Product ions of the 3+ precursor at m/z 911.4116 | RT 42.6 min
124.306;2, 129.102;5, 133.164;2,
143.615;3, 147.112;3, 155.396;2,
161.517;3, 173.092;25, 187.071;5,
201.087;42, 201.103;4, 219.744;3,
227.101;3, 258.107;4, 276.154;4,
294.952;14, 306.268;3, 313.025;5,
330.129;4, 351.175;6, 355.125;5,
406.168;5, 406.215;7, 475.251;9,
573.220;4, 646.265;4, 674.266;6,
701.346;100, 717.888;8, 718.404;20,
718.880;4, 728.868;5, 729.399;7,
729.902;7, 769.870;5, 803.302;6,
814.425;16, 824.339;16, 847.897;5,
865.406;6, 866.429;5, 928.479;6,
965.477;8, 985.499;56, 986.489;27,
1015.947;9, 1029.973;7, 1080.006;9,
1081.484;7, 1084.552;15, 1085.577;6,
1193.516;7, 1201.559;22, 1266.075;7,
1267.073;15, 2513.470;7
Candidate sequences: {"AEEGGETEAQKEGSEDVGNLPEAQEK as its M+1 isotope": "high"}
Theoretical neutral mass: 2730.2104 Da | Cleavages seen: 14 of 25 | Source protein: SH3 domain-binding glutamic acid-rich protein (SH3BGR, P55822) | Protein positions: 172-197 | Observed mass: 2731.213 Da (M+1 peak)
Explained peaks: y1 147.112 | y2 276.154 | y4 475.251 | y6 701.346 | y6^2 351.175 | y7 814.425 | y8 928.479 | y9 985.499 | y10 1084.552 | y16^2 865.406 | y20^2 1080.006 | y23^2 1201.559 | y24^2 1266.075 | b2 201.087 | b3 330.129 | b6 573.220 | b7 674.266 | b8 803.302 | b16^2 824.339 | b20^2 1015.947 | y1-H2O 129.102 | a2 173.092 | a7 646.265 | int. EG 187.071 | int. PE 227.101 | int. QE 258.107

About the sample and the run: Sample origin: Homo sapiens. Digestion was done with trypsin. Which fragmentation method? HCD.